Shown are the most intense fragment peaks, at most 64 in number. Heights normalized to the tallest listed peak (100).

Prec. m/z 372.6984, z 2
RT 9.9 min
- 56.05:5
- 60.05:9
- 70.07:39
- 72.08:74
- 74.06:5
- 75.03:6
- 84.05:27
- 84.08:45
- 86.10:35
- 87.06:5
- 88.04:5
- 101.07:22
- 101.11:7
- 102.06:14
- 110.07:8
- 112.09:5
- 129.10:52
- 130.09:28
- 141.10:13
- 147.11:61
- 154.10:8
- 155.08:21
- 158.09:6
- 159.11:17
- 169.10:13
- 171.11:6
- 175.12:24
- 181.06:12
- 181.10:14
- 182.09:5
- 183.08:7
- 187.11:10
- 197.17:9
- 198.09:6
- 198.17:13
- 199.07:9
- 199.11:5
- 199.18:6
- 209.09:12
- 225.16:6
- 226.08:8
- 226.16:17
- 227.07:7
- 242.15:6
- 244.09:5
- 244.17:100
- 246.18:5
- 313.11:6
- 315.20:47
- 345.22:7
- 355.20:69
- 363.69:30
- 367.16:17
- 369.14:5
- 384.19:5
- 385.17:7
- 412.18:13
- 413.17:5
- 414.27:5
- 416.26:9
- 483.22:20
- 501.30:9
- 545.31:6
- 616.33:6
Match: QDSVAPK - 99%
Formula: C31H53N9O12
Monoisotopic mass: 743.3814 Da
Mass error: +1.2 ppm
Explained intensity: 72%
Cleavages seen: 6 of 6
Protein's organism: Caenorhabditis elegans
Measured neutral mass: 743.382 Da
Order not shown by the fragments: none
Assigned peaks:
- 56.05:5 none
- 60.05:9 immonium S
- 70.07:39 immonium P
- 72.08:74 immonium V
- 74.06:5 none
- 75.03:6 none
- 84.05:27 immonium Q-NH3
- 84.08:45 immonium K-NH3
- 86.10:35 none
- 87.06:5 none
- 88.04:5 immonium D
- 101.07:22 a1
- 101.11:7 immonium K
- 102.06:14 none
- 110.07:8 none
- 112.09:5 none
- 129.10:52 y1-H2O
- 130.09:28 y1-NH3
- 141.10:13 AP-CO internal
- 147.11:61 y1
- 154.10:8 none
- 155.08:21 none
- 158.09:6 none
- 159.11:17 SV-CO internal
- 169.10:13 AP internal
- 171.11:6 VA internal
- 175.12:24 none
- 181.06:12 none
- 181.10:14 none
- 182.09:5 none
- 183.08:7 none
- 187.11:10 SV internal
- 197.17:9 none
- 198.09:6 none
- 198.17:13 none
- 199.07:9 none
- 199.11:5 none
- 199.18:6 none
- 209.09:12 none
- 225.16:6 none
- 226.08:8 b2-H2O
- 226.16:17 y2-H2O
- 227.07:7 b2-NH3
- 242.15:6 y5-H2O 2+
- 244.09:5 b2
- 244.17:100 y2
- 246.18:5 none
- 313.11:6 b3-H2O
- 315.20:47 y3
- 345.22:7 none
- 355.20:69 SVAP internal
- 363.69:30 p-H2O 2+
- 367.16:17 none
- 369.14:5 none
- 384.19:5 none
- 385.17:7 none
- 412.18:13 b4-H2O
- 413.17:5 b4-NH3
- 414.27:5 y4
- 416.26:9 none
- 483.22:20 b5-H2O
- 501.30:9 y5
- 545.31:6 none
- 616.33:6 y6

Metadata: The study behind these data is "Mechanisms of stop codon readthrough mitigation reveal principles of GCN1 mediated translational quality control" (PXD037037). The study's record names Caenorhabditis elegans and Homo sapiens. The proteins had been digested by trypsin. Fragment spectra were generated by HCD and measured on Q Exactive HF.